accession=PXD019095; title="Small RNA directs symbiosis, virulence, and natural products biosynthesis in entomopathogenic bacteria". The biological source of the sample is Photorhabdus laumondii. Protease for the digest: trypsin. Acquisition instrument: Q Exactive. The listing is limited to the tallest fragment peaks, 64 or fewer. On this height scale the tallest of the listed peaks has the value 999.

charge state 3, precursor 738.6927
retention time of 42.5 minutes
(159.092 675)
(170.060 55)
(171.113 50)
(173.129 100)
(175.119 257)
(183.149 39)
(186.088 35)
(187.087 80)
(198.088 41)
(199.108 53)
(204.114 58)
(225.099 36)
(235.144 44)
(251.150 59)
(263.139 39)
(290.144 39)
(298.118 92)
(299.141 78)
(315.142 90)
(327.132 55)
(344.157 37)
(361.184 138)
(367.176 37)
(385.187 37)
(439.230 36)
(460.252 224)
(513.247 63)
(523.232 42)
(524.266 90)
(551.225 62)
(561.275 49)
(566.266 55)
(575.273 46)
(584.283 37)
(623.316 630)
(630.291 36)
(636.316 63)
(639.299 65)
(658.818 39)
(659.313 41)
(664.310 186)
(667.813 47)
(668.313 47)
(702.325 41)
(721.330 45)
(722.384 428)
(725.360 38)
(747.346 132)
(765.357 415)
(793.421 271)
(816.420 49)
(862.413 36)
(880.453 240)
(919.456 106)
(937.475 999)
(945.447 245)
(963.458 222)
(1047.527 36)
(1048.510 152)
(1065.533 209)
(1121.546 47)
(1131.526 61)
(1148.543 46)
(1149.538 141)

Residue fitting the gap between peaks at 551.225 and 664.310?
The separation is 113.085, consistent with leucine or isoleucine (L/I) at residue mass 113.084.

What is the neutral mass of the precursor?
The calculation (m/z − 1.00728) × 3 returns 2213.056 Da.

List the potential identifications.
- YYSHLTPTWQGSAVYVADR (99%)

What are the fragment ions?
Imm-W 159.092, internal-AV 171.113, y1 175.119, internal-QG 186.088, internal-TP 199.108, internal-SH 225.099, internal-VY-CO 235.144, internal-HL 251.150, internal-VY 263.139, y2 290.144, a2 299.141, internal-WQ 315.142, b2 327.132, y3-NH3 344.157, y3 361.184, internal-PTW-H2O 367.176, internal-PTW 385.187, internal-SHLT 439.230, y4 460.252, internal-PTWQ 513.247, a4 523.232, y10-H2O++ 524.266, b4 551.225, b9-H2O++ 566.266, b9++ 575.273, y5 623.316, b10-H2O++ 630.291, a5 636.316, b10++ 639.299, b5 664.310, b11++ 667.813, b11++ iso1 668.313, b12-H2O++ 702.325, y6 722.384, y13++ 725.360, b6-H2O 747.346, b6 765.357, y7 793.421, b7 862.413, y8 880.453, y9-H2O 919.456, y9 937.475, b8-H2O 945.447, b8 963.458, y10-H2O 1047.527, y10-NH3 1048.510, y10 1065.533, a9 1121.546, b9-H2O 1131.526, b9 1149.538

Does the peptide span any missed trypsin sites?
Missed sites: 0.

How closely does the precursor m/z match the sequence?
Calculated m/z: 738.6920; error: +0.9 ppm.